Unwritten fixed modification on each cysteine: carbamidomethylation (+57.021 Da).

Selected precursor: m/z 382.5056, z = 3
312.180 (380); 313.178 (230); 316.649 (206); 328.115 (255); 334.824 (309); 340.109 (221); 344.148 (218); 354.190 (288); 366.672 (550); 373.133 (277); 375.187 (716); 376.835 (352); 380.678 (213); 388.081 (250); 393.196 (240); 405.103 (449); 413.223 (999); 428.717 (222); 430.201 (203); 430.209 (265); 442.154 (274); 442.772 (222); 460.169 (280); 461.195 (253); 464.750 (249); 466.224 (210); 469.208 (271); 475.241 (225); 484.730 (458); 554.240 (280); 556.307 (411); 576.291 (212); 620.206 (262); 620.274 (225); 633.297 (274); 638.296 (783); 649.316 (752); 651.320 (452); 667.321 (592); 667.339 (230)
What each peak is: y3 (413.223) | y8-NH3++ (484.730) | b3 (405.103) | y2 (312.180) | parent-NH3+++ (376.835) | int. EDTN (460.169) | b5 (620.206) | y7++ (428.717)
Peptide candidates: {"CEDTNLTHR": 0.98}
PTMs: only the fixed ones
Formula: C44H72N16O18S
Calculated mass: 1144.4931 Da
Precursor mass error: +1.6 ppm
Backbone bonds with an ion: 5 of 8
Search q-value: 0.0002
Source protein: Adenylate kinase (adk, A0ABY6HNS1)
Protein's organism: Candidatus Lokiarchaeum
Neutral mass: 1144.495 Da

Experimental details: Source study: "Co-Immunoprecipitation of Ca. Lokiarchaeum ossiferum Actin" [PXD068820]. Species: Candidatus Lokiarchaeum ossiferum. Mild formaldehyde crosslinking, detergent lysis, anti-Lokiactin or IgG magnetic-bead IP; on-bead LysC/trypsin digestion, C18 StageTips; nanoLC (Aurora C18, 60 min gradient) on timsTOF HT in DDA-PASEF mode; FragPipe label-free quantification. Sample details: material: formaldehyde-crosslinked cell lysate; treatment: IgG beads (control); extract: immunoprecipitation, on-bead digest. Proteins were proteolysed with trypsin. Which instrument? timsTOF HT.